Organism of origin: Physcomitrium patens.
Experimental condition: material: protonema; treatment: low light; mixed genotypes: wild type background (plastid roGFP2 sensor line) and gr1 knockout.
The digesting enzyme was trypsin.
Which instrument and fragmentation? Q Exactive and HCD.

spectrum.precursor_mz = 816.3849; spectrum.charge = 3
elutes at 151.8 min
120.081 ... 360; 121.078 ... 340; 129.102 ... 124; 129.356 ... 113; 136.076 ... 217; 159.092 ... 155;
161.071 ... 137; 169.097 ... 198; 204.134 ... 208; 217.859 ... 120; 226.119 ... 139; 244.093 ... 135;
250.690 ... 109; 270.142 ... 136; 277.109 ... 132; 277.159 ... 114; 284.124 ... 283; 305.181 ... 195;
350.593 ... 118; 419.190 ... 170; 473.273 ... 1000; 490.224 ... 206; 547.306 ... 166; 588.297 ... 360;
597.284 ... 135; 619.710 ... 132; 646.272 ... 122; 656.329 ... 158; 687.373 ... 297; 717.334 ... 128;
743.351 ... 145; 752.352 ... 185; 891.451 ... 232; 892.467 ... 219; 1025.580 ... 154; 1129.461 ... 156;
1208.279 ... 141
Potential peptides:
- ADGFVVQTGDPEGPADGFVDPATGK | 90%
PTMs: none
Formula: C107H159N27O39
Share of listed intensity explained: 54%
Bonds covered: 8 of 24
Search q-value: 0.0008
Protein match: peptidylprolyl isomerase (LOC112286976, A0A7I4ELL7)
Residues: 342-366
Organism: Physcomitrium patens
Order not fixed by the main ion series: A1-G3, F4-V5, V6-D16, G17-F18, P21-A22, G24-K25
Fragment ions:
Imm-F	120.081
y1-H2O	129.102
int. PA	169.097
y2	204.134
int. GPA	226.119
b3	244.093
int. PAT	270.142
int. PEG	284.124
y3	305.181
int. DGFV	419.190
y5	473.273
b5	490.224
y6	588.297
y7	687.373
y9	891.451